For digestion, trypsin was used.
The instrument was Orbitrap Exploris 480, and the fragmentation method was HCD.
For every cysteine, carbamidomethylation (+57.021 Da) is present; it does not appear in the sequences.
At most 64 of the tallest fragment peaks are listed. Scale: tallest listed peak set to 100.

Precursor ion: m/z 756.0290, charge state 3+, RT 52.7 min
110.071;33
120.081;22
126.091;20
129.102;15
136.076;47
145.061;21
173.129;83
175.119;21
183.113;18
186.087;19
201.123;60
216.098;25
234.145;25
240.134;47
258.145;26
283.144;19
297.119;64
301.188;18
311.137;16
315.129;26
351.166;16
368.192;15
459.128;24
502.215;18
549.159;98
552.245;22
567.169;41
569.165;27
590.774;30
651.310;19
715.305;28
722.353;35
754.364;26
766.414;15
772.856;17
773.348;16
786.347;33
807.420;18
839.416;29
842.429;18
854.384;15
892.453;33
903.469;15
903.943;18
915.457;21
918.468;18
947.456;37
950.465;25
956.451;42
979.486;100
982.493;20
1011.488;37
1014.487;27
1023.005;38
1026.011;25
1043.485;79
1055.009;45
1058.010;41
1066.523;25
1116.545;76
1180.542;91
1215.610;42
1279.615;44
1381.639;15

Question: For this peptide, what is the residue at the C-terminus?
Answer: Residue: arginine (R).

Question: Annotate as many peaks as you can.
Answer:
175.119 → y1
552.245 → y4
715.305 → y5
786.347 → y6
956.451 → y8
1043.485 → y9
1180.542 → y10
590.774 → y10^2
1279.615 → y11
754.364 → y13^2
201.123 → b2
258.145 → b3
651.310 → y5-CH4SO
892.453 → y8-CH4SO
979.486 → y9-CH4SO
1116.545 → y10-CH4SO
1215.610 → y11-CH4SO
183.113 → b2-H2O
240.134 → b3-H2O
173.129 → a2
216.098 → internal SGA
502.215 → internal ASEK[+86.0004]
110.071 → immonium H
136.076 → immonium Y

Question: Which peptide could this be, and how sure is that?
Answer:
1) ISGASEK[+86.0004]DIVHSGLAYTM[+15.9949]ER [almost certain]